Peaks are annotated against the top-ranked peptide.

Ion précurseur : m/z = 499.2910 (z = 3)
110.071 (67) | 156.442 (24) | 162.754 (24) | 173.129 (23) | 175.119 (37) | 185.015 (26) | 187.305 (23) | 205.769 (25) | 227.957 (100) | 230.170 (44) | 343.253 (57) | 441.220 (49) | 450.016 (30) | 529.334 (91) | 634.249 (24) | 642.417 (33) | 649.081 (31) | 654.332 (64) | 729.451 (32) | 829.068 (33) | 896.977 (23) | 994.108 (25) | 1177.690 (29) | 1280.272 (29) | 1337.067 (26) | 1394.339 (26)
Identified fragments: y1 +R 175.119 | y3 +HE 441.220 | y6 +GGV 654.332 | b1 +(tmt)-I 343.253 | b2 +W 529.334 | b3 +I 642.417 | b4 +S 729.451 | imm(H) 110.071 | tag ion 230.170
What it could be:
  (tmt)-IWISLGGVHER (very strong, 99%)
Modifications: a TMT 6/10/11-plex tag on the N-terminus | Molecular formula: C66[13C]4H111N18[15N]O17 | Precursor mass error: +0.1 ppm | Matched intensity: 48% | Backbone bonds with an ion: 7 of 10 | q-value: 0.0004

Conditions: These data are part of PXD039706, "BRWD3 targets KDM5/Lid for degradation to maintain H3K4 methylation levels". The sample was prepared from Drosophila melanogaster. Experimental condition: material: embryos; time: 18-24 h after egg laying; extract: anti-HA immunoprecipitation; mixed conditions: BRWD3-HA IP and Oregon-R control IP, 3 replicates each. Digestion was done with trypsin. Data were collected with HCD fragmentation on Orbitrap Fusion.